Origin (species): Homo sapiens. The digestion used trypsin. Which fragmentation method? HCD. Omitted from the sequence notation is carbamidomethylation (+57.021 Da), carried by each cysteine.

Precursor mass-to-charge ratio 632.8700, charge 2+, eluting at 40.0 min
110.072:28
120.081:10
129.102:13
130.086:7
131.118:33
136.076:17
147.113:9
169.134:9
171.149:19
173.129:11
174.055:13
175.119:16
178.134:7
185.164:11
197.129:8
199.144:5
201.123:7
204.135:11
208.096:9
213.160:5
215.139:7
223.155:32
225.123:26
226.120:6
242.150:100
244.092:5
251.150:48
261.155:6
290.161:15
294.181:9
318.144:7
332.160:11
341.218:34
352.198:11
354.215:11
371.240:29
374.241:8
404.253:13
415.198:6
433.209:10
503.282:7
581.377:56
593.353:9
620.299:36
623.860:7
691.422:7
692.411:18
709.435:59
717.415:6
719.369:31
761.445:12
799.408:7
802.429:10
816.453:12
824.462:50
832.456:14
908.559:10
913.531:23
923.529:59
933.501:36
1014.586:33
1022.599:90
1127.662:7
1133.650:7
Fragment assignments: 242.150 is b2, 1022.599 is y9, 923.529 is y8, 709.435 is y6, 581.377 is y5, 824.462 is y7, 341.218 is b3, 371.240 is y3, 225.123 is b2-NH3, 171.149 is internal-VV-CO, 692.411 is y6-NH3, 175.119 is y1, 354.215 is y3-NH3, 169.134 is internal-PV-CO, 197.129 is internal-PV, 623.860 is precursor-NH3²⁺, 226.120 is internal-QP, 199.144 is internal-VV, 244.092 is internal-DQ
Peptide call: LQVVDQPLPVR selected as M+1 (very likely)
Chemical formula: C57H98N16O16 | Theoretical neutral mass: 1262.7347 Da | Bond coverage: 7 of 10 | Protein match: Fatty acid synthase (FASN, P49327) | Position in protein: 374-384 | Species: Homo sapiens | Observed mass: 1263.725 Da (M+1 peak) | Stretches of unproven order: L1-Q2, P7-L8, P9-V10